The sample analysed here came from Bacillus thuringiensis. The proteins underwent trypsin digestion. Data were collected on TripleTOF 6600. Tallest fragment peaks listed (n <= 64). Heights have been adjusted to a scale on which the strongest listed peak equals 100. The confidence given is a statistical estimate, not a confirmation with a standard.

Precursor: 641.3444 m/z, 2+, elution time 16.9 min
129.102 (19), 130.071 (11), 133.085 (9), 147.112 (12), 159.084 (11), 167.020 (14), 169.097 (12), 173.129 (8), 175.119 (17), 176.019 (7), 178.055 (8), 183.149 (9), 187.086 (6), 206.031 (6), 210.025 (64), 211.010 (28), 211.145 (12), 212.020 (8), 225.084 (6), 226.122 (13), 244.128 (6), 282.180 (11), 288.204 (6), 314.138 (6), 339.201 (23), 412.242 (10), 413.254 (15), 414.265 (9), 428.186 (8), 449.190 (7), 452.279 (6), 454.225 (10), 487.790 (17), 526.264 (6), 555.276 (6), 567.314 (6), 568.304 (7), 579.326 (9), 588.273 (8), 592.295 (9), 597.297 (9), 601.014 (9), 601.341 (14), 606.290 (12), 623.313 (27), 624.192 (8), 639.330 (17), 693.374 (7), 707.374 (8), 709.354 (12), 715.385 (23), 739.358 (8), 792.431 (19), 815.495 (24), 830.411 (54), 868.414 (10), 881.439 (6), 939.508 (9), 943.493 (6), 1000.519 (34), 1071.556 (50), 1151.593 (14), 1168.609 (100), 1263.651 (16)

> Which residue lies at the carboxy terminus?
That is arginine (R).

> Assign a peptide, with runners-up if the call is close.
IPAGIDNGQQIR
Estimated confidence: probable

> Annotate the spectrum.
169.097 (internal-PA); 175.119 (y1+); 183.149 (a2+); 211.145 (b2+); 282.180 (b3+); 288.204 (y2+); 339.201 (b4+); 428.186 (internal-NGQQ); 567.314 (b6+); 601.341 (y5+); 715.385 (y6+); 830.411 (y7+); 943.493 (y8+); 1000.519 (y9+); 1071.556 (y10+); 1151.593 (y11-NH3+); 1168.609 (y11+)

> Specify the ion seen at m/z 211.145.
Peak at m/z 211.145, assigned b2+: the first 2 residues (IP), charge 1+.

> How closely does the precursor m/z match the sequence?
The calculated m/z equals 641.3491; accordingly, the error equals -7.4 ppm.